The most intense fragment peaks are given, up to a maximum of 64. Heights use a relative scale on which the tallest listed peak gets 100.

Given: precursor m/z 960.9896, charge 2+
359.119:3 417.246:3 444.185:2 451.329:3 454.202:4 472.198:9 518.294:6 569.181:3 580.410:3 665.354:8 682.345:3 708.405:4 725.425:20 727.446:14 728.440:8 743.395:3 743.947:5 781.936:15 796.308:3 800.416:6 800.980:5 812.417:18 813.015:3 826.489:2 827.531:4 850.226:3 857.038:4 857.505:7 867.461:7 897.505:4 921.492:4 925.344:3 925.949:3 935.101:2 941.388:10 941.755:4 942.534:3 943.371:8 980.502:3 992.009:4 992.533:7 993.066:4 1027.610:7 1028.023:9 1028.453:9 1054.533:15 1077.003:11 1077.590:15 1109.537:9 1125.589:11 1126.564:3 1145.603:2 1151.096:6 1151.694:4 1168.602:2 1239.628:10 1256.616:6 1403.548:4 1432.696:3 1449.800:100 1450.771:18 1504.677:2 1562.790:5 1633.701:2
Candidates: {"DGGELPLNALEFFTELR": "99%"}
Modifications: none; Formula: C87H133N21O28; Monoisotopic mass: 1919.9629 Da; Error: +0.9 ppm; Matched intensity: 46%; Bond coverage: 10 of 16; Organism: Streptomyces formicae; Measured neutral mass: 1919.965 Da; Order taken from the database: D1-E4, P6-L7, E15-R17
Matched peaks: 359.119 b4+ | 417.246 y3+ | 454.202 b5-H2O+ | 472.198 b5+ | 518.294 y4+ | 665.354 y5+ | 682.345 b7+ | 781.936 y13++ | 812.417 y6+ | 980.502 b10+ | 1054.533 y8+ | 1109.537 b11+ | 1125.589 y9+ | 1239.628 y10+ | 1256.616 b12+ | 1432.696 y12-NH3+ | 1449.800 y12+ | 1504.677 b14+

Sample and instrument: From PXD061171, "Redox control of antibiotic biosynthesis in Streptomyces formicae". The biological material was derived from Streptomyces formicae. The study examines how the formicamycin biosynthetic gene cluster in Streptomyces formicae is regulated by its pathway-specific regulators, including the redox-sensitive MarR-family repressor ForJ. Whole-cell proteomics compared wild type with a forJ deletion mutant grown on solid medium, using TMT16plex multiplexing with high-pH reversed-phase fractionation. Sample conditions: material: whole-cell biomass; medium: SFM agar; time: 5 days growth. Protein digestion was performed with trypsin. Spectra were acquired by CID fragmentation; the instrument was Orbitrap Eclipse.